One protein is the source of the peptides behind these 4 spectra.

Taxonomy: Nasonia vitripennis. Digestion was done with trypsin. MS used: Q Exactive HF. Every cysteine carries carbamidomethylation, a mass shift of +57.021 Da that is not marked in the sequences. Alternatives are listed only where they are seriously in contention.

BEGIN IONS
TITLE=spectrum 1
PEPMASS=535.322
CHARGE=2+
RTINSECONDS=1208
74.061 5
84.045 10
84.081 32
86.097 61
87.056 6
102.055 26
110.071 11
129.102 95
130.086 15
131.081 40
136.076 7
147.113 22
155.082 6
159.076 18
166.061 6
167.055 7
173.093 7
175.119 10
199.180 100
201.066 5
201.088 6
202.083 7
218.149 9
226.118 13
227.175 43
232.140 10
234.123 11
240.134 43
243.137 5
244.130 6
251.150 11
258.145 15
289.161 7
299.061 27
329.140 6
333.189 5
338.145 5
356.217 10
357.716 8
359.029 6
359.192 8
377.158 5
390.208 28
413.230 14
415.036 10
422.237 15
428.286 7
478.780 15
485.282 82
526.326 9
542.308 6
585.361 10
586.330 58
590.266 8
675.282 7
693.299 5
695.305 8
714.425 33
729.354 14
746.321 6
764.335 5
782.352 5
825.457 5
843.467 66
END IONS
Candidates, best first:
1) LIEKTPVGGR, near certain
Assignments:
ion	m/z
y1	175.119
y2	232.140
y3	289.161
y5	485.282
y6	586.330
y7	714.425
y7++	357.716
y8	843.467
y8++	422.237
y9++	478.780
b2	227.175
b3	356.217
b5	585.361
y8-H2O	825.457
y8-H2O++	413.230
a2	199.180
internal EK-H2O	240.134
internal EK	258.145
internal EKT	359.192
T immonium	74.061
E-H2O immonium	84.045
K-NH3 immonium	84.081
L/I immonium	86.097
E immonium	102.055

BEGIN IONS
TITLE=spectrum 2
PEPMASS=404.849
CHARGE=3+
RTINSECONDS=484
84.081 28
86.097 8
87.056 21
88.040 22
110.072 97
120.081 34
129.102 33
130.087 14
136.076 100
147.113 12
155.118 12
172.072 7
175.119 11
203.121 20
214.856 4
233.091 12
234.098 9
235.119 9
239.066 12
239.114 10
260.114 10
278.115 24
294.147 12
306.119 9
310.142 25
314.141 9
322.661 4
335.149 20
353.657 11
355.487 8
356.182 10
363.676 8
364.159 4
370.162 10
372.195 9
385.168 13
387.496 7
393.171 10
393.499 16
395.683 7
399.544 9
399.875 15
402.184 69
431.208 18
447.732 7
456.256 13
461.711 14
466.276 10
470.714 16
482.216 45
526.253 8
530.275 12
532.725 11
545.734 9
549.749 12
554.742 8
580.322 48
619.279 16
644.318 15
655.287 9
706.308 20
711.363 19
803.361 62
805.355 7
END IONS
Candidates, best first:
1) NGTHPSHFCR, near certain
Assignments:
ion	m/z
y1	175.119
y2	335.149
y3	482.216
y4	619.279
y4++	310.142
y5	706.308
y5++	353.657
y6	803.361
y6++	402.184
y7++	470.714
y9++	549.749
b2	172.072
y7-H2O++	461.711
a1	87.056
internal HP	235.119
internal TH	239.114
H immonium	110.072
F immonium	120.081

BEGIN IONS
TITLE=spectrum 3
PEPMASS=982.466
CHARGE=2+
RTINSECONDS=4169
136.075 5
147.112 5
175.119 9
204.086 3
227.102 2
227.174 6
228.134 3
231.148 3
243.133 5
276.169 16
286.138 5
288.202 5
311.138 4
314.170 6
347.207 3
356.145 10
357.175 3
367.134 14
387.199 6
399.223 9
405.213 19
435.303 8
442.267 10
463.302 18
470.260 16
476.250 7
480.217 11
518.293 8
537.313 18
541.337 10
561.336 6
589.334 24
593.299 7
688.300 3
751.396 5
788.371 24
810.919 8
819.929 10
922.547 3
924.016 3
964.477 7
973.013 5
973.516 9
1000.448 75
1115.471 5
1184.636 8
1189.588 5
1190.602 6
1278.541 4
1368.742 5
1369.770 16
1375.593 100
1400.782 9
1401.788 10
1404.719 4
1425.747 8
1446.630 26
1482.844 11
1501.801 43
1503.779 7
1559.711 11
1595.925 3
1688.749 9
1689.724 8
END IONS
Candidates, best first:
1) FKELAPYDPDWYYTR, near certain
Assignments:
ion	m/z
y1	175.119
y5	788.371
y7	1000.448
y8	1115.471
y9	1278.541
y10	1375.593
y10++	688.300
y11	1446.630
y12	1559.711
b2	276.169
b3	405.213
b4	518.293
b5	589.334
b8	964.477
b13	1688.749
b3-H2O	387.199
a5	561.336
internal EL	243.133
internal ELA	314.170
internal KELA	442.267
Y immonium	136.075

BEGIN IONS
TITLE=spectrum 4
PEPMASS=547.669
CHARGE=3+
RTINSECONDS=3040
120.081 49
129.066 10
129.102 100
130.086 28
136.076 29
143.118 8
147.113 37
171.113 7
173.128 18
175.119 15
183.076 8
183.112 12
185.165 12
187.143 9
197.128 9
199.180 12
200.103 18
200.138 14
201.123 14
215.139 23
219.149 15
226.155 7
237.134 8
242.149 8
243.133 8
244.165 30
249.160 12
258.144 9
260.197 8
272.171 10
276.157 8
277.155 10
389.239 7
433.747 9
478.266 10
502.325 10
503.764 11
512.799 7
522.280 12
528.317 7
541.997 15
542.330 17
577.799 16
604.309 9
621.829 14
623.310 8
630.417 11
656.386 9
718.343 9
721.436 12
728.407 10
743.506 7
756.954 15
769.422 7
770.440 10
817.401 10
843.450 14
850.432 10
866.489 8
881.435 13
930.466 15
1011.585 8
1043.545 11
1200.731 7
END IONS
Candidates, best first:
1) KALQSLEQLKLIEK, near certain
Assignments:
ion	m/z
y1	147.113
y2	276.157
y3	389.239
y4	502.325
y5	630.417
y6	743.506
y10	1200.731
y12++	721.436
y13++	756.954
b2	200.138
b5	528.317
b7	770.440
b9	1011.585
y1-H2O	129.102
y1-NH3	130.086
y2-H2O	258.144
y11-NH3++	656.386
b2-NH3	183.112
precursor-NH3+++	541.997
precursor-NH3+++ iso1	542.330

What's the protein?
40S ribosomal protein S19a (100113728, A0A7M7G3M2).

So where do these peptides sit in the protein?
FKELAPYDPDWYYTR (42-56), NGTHPSHFCR (85-94), KALQSLEQLKLIEK (102-115), LIEKTPVGGR (112-121).

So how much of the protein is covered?
Sequence coverage is 29% (45 of 154 residues).